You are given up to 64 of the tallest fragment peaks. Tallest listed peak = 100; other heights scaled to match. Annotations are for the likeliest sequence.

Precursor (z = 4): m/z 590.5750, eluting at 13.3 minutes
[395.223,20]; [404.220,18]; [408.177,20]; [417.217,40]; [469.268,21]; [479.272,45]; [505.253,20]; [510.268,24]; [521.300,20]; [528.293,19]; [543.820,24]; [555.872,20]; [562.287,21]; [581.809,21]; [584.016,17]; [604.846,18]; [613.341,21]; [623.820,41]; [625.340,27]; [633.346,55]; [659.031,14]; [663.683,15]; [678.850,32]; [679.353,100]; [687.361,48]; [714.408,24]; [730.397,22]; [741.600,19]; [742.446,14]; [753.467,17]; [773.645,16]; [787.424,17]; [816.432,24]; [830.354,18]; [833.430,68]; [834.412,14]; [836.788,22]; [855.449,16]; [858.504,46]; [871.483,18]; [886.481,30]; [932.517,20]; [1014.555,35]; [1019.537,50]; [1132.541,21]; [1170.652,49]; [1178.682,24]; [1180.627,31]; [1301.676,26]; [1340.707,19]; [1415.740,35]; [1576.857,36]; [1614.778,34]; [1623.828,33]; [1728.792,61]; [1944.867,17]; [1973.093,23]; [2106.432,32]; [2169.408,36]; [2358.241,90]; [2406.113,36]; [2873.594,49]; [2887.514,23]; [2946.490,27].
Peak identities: [(404.220, "y3 +KEQ"), (505.253, "y4 +T"), (633.346, "y5 +K"), (833.430, "y7 +AE"), (417.217, "y7^2+"), (932.517, "y8 +V"), (1019.537, "y9 +S"), (510.268, "y9^2+"), (623.820, "y12^2+ +GVA"), (730.397, "b7"), (787.424, "b8 +G"), (886.481, "b9 +V"), (1170.652, "b12 +VQG"), (1340.707, "b14 +VA"), (714.408, "b15^2+ +S"), (816.432, "y7-NH3"), (678.850, "y13-H2O^2+"), (679.353, "y13-NH3^2+"), (871.483, "y17-NH3^2+"), (855.449, "b18-NH3^2+"), (858.504, "a9")]
First choice: VGSKTKEGVVQGVASVAEKTKEQ, 0.99
Modifications: none; Elemental formula: C100H175N29O36; Explained intensity: 38%; Bonds covered: 11 of 22; From protein: Beta-synuclein (Sncb, Q63754); Protein positions: 40-62; Species: Rattus norvegicus; Neutral mass: 2358.271 Da; Stretches of unproven order: V1-E7, V10-Q11, V13-A14, A17-E18, K21-Q23

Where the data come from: Species: Rattus norvegicus. Sample details: material: striatal slice releasate; extract: C18 microbead capture. Enzyme: none (no digestion step). The mass spectrometer used for acquisition was timsTOF Pro 2.